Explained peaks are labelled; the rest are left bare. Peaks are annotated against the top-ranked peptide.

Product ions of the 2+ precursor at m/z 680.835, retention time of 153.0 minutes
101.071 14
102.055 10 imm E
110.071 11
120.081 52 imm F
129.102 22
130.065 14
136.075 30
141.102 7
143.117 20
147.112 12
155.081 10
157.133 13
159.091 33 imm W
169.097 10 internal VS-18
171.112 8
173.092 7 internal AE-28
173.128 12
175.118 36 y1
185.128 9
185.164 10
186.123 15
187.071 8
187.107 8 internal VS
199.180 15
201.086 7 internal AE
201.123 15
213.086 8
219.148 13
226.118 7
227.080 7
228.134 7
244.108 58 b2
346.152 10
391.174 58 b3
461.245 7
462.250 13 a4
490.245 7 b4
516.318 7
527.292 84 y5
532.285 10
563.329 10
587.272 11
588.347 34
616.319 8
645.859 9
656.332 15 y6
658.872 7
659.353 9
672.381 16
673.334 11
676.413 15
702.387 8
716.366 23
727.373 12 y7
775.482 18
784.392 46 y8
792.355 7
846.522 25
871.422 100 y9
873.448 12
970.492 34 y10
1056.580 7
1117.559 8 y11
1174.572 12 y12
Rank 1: WGFVSGAEPPSAR, secure
Molecular formula: C62H89N17O18
Calculated monoisotopic mass: 1359.6571 Da
Explained intensity: 53%
Cleavages seen: 9 of 12
Observed mass: 1359.655 Da
Order not fixed by the main ion series: P9-A12

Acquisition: The digest was prepared with trypsin. Fragmentation: HCD; instrument: Q Exactive.